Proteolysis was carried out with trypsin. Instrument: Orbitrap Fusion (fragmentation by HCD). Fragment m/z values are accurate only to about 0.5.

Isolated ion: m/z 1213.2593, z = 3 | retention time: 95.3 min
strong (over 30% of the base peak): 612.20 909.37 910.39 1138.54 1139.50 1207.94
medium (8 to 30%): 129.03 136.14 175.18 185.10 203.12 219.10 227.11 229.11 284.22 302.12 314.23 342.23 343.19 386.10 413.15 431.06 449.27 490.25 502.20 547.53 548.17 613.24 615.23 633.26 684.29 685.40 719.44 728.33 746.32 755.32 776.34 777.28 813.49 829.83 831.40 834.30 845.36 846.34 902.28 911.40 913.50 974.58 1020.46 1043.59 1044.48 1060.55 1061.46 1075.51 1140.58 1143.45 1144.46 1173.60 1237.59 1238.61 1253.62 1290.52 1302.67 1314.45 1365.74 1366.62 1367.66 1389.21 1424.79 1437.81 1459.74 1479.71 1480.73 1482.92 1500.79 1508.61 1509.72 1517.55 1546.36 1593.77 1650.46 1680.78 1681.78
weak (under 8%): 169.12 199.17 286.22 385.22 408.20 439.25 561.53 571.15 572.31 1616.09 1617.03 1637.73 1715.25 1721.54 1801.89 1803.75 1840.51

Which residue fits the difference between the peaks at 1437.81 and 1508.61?
Taking the difference yields 70.80, in agreement with alanine (A), residue mass 71.04.

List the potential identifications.
TTVFVKDLNDFATVNATYEAFFTEHNATFPAR
Estimated confidence: 99%

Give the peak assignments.
284.22: b(3)-H2O, 1290.52: y(11), 913.50: y(8), 1144.46: y(20) 2+, 449.27: b(4), 719.44: y(12) 2+, 548.17: b(5), 343.19: y(3), 1143.45: y(10), 302.12: b(3), 1437.81: y(12), 1479.71: b(26)-H2O 2+, 776.34: y(7), 175.18: y(1), 203.12: b(2), 185.10: b(2)-H2O, 490.25: y(4), 136.14: Y immonium, 1508.61: y(13), 229.11: y(2)-NH3, 1637.73: y(14)

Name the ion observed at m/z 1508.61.
The m/z 1508.61 peak is y(13), meaning the last 13 residues (AFFTEHNATFPAR), charge 1+.

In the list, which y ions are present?
y1, y3, y4, y7, y8, y10, y11, y12, y13, y14 and y20.

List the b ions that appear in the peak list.
b2, b3, b4 and b5.

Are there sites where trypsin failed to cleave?
n = 1; after K6.